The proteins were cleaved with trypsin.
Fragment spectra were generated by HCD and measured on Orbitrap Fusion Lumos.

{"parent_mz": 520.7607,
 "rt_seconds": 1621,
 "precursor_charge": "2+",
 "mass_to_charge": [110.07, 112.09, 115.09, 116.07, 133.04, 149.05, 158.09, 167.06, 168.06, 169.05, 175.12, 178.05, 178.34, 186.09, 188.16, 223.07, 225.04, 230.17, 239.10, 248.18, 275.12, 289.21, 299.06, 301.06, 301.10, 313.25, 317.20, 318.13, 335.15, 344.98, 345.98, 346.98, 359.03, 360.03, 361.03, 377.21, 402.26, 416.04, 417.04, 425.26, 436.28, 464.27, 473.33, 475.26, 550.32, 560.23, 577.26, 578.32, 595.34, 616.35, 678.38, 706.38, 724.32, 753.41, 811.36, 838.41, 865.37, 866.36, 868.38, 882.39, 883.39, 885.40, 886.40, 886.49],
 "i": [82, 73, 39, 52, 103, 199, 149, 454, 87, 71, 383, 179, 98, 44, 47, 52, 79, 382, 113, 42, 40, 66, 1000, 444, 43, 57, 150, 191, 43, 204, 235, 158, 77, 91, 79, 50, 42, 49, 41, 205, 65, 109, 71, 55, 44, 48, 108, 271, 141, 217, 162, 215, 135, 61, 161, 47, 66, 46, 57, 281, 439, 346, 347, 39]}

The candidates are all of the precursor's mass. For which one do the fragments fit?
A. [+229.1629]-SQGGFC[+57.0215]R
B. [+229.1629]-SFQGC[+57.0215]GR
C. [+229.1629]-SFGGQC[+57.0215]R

C, sequence [+229.1629]-SFGGQC[+57.0215]R.

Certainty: strong
Interpreted peaks:
112.09	Imm-R-NH3
133.04	Imm-C(cam)
158.09	y1-NH3+
175.12	y1+
230.17	intact tag
289.21	a1+
317.20	b1+
318.13	y2-NH3+
335.15	y2+
436.28	a2+
464.27	b2+
550.32	a4+
560.23	y5-NH3+
577.26	y5+
578.32	b4+
678.38	a5+
706.38	b5+
724.32	y6+